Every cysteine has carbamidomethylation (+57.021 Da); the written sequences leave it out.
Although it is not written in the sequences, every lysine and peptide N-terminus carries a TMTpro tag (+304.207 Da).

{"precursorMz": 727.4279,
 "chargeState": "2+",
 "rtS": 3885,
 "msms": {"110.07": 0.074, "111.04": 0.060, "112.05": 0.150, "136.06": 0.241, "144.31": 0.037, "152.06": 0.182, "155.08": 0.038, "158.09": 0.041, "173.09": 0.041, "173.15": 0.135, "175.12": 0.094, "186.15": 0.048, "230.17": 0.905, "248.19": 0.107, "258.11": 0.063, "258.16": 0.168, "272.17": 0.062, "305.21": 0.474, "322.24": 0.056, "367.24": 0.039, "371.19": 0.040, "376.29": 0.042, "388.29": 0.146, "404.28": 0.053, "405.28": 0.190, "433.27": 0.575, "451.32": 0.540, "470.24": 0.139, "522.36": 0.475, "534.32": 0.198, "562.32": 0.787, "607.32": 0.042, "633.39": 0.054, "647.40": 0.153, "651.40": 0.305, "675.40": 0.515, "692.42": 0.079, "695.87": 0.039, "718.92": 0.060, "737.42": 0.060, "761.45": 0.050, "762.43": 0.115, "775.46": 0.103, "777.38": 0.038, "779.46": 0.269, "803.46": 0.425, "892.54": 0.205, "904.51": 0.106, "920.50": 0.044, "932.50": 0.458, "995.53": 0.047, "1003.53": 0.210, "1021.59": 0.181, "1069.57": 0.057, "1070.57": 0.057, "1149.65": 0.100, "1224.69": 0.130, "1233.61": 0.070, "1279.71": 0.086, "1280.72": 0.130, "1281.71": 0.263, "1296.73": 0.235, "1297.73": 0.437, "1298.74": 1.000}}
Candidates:
#1 QELQEAK | very strong, 99%
Mods: only the fixed ones
Calculated monoisotopic mass: 1452.8433 Da
Share of listed intensity explained: 53%
Backbone bonds with an ion: 6 of 6
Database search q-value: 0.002
From protein: Nuclear mitotic apparatus protein 1 (NUMA1, Q14980)
Location: 847-853
Observed mass: 1452.841 Da
Order not fixed by the main ion series: none
Fragment ions:
  258.11 int QE
  305.21 tag ion
  371.19 int ELQ
  405.28 a(1)+
  433.27 b(1)+
  451.32 y(1)+
  522.36 y(2)+
  534.32 a(2)+
  562.32 b(2)+
  633.39 y(3)-H2O+
  647.40 a(3)+
  651.40 y(3)+
  675.40 b(3)+
  718.92 prec-NH3++
  761.45 y(4)-H2O+
  762.43 y(4)-NH3+
  775.46 a(4)+
  779.46 y(4)+
  803.46 b(4)+
  892.54 y(5)+
  904.51 a(5)+
  932.50 b(5)+
  1003.53 b(6)+
  1021.59 y(6)+

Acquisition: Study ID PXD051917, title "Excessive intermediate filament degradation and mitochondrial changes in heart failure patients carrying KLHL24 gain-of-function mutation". Taxonomy: Homo sapiens. Digestion of the proteins employed trypsin. The fragmentation method was HCD, and the measurements were made on Orbitrap Exploris 480.